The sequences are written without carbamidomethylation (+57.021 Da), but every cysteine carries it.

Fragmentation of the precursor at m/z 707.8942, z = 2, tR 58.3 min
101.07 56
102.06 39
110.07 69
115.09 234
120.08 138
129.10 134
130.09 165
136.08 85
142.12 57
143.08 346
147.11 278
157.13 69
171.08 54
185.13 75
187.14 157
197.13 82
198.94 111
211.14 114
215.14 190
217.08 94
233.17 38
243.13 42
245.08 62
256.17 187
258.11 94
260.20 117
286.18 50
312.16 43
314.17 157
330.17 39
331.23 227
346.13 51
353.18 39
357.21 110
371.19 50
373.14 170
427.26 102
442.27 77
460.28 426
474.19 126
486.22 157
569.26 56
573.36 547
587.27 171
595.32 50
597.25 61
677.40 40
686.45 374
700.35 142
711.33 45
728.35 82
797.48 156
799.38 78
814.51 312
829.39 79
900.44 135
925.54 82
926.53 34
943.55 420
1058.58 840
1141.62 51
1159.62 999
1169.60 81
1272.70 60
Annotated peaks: 147.11: y1, 260.20: y2, 331.23: y3, 460.28: y4, 573.36: y5, 686.45: y6, 814.51: y7, 943.55: y8, 1058.58: y9, 1159.62: y10, 1272.70: y11, 143.08: b2, 256.17: b3, 357.21: b4, 129.10: y1-H2O, 130.09: y1-NH3, 442.27: y4-H2O, 797.48: y7-NH3, 925.54: y8-H2O, 926.53: y8-NH3, 1141.62: y10-H2O, 711.33: b7-H2O, 115.09: a2, 157.13: int AL-CO, 185.13: int AL, 187.14: int LT-CO, 197.13: int LT-H2O, 215.14: int LT, 217.08: int TN(deam), 243.13: int IE, 245.08: int N(deam)E, 258.11: int EQ, 286.18: int ALT, 312.16: int LTN(deam)-H2O, 314.17: int IEA, 330.17: int LTN(deam), 346.13: int TN(deam)E, 353.18: int EQI-H2O, 371.19: int EQI, 373.14: int N(deam)EQ, 427.26: int IIEA, 474.19: int TN(deam)EQ, 486.22: int N(deam)EQI, 101.07: immonium Q, 102.06: immonium E
Putative IDs:
* AALTN(deam)EQIIEAIK	firm, 99%
Mods: deamidation on N5
Molecular formula: C62H107N15O22
Calculated mass: 1413.7715 Da
Share of listed intensity explained: 83%
Backbone bonds with an ion: 11 of 12
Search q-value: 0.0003
Precursor neutral mass: 1413.774 Da
Order taken from the database: none

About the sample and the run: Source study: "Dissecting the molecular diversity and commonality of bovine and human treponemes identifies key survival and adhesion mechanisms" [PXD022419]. The sample: organism: Treponema phagedenis; material: cell pellet. Protease: trypsin. Data were collected on Q Exactive.